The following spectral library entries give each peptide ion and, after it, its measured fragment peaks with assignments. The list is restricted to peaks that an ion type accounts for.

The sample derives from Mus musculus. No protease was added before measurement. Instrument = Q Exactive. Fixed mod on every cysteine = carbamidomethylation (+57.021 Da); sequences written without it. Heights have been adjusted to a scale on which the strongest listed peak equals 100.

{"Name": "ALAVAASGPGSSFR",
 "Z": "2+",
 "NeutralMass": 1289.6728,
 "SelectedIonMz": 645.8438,
 "moz": [120.0811, 143.1179, 157.1333, 159.0764, 171.1128, 175.1191, 185.1283, 212.1028, 242.1494, 256.1651, 284.1969, 313.1870, 322.1870, 327.2391, 354.1773, 355.2336, 409.2181, 426.2717, 496.2489, 497.3122, 633.2987, 650.3253, 690.3234, 707.3464, 794.3785, 847.4031, 848.3937, 865.4149, 918.4381, 936.4525, 1035.5211, 1106.5588],
 "h": [10, 10, 17, 2, 10, 4, 34, 1, 9, 54, 3, 7, 2, 11, 1, 11, 2, 7, 2, 4, 2, 28, 4, 43, 58, 3, 2, 63, 5, 100, 21, 17],
 "label": ["F immonium", "int AV-CO", "a(2)", "int AS", "int AV", "y(1)", "b(2)", "int GPG", "int AVA", "b(3)", "int LAV", "int AVAA", "y(2)", "a(4)", "y(7)++", "b(4)", "y(3)", "b(5)", "y(4)", "b(6)", "y(6)-NH3", "y(6)", "y(7)-NH3", "y(7)", "y(8)", "y(9)-H2O", "y(9)-NH3", "y(9)", "y(10)-H2O", "y(10)", "y(11)", "y(12)"]}
Match confidence: confident

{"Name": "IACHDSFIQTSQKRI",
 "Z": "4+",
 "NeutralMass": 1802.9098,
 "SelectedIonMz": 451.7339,
 "moz": [101.0711, 110.0712, 120.0803, 133.0425, 157.1329, 185.1275, 204.0794, 207.1119, 232.0738, 235.1066, 242.1490, 253.0923, 270.0998, 288.2018, 298.0958, 332.1230, 340.1234, 350.1329, 369.1319, 413.1220, 416.2960, 421.7435, 422.2372, 484.1590, 487.1903, 500.1538, 544.3544, 597.2473, 614.3608, 631.3851, 684.2748, 714.4243, 715.4106, 730.3833, 732.4316, 803.3436, 813.3297, 831.3410, 842.4805, 843.4648, 860.4897, 973.5706, 1120.6436, 1189.6565, 1207.6776, 1304.6826, 1322.7021, 1441.7424, 1459.7571, 1601.7661, 1619.7853, 1655.7898, 1672.8098, 1690.8218],
 "h": [10, 13, 16, 1, 10, 5, 4, 2, 5, 2, 2, 7, 1, 3, 5, 3, 1, 2, 4, 2, 6, 7, 9, 5, 3, 2, 10, 2, 2, 29, 1, 3, 3, 3, 49, 13, 3, 15, 2, 11, 36, 4, 6, 2, 13, 5, 26, 18, 88, 14, 44, 11, 18, 100],
 "label": ["Q immonium", "H immonium", "F immonium", "C(cam) immonium", "a(2)", "b(2)", "int AC-CO", "int SF-CO", "int AC", "int SF", "int IQ", "int HD", "int CH-CO", "y(2)", "int CH", "int DSF-H2O", "int HDS", "int DSF", "int ACH", "int CHD", "y(3)", "y(7)-H2O++", "y(7)-NH3++", "int ACHD", "int HDSF", "int CHDS", "y(4)", "b(5)", "y(5)-NH3", "y(5)", "b(6)", "y(6)-H2O", "y(6)-NH3", "y(12)++", "y(6)", "a(7)", "b(7)-H2O", "b(7)", "y(7)-H2O", "y(7)-NH3", "y(7)", "y(8)", "y(9)", "y(10)-H2O", "y(10)", "y(11)-H2O", "y(11)", "y(12)-H2O", "y(12)", "y(13)-H2O", "y(13)", "b(14)-NH3", "b(14)", "y(14)"]}
Match confidence: confident

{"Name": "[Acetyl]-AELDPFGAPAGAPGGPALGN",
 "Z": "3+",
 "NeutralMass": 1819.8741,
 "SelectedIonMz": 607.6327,
 "moz": [102.0551, 114.0548, 120.0807, 133.0605, 173.0553, 190.0816, 212.1025, 240.1344, 243.0968, 282.1796, 283.1374, 297.1548, 302.1489, 303.1664, 309.1538, 328.1850, 339.2033, 340.1506, 356.1808, 358.1591, 373.1856, 380.1914, 451.2263, 471.2061, 493.2775, 541.2748, 568.2606, 665.3186, 682.3514, 843.3793],
 "h": [65, 60, 78, 75, 56, 52, 22, 6, 100, 8, 6, 12, 34, 21, 12, 15, 6, 33, 30, 22, 48, 48, 26, 13, 26, 10, 7, 10, 67, 8],
 "label": ["E immonium", "b(1)", "F immonium", "y(1)", "y(2)-NH3", "y(2)", "int PGG", "int APA", "b(2)", "int PAL", "int GAPG", "int GAPA", "int PFG", "y(3)", "int PGGP", "a(3)", "int GPAL", "int ELD-H2O", "b(3)", "int ELD", "int PFGA", "int PGGPA", "int PAGAPG", "b(4)", "int PGGPAL", "int PFGAPA", "b(5)", "y(8)-NH3", "y(8)", "b(8)"]}
Match confidence: confident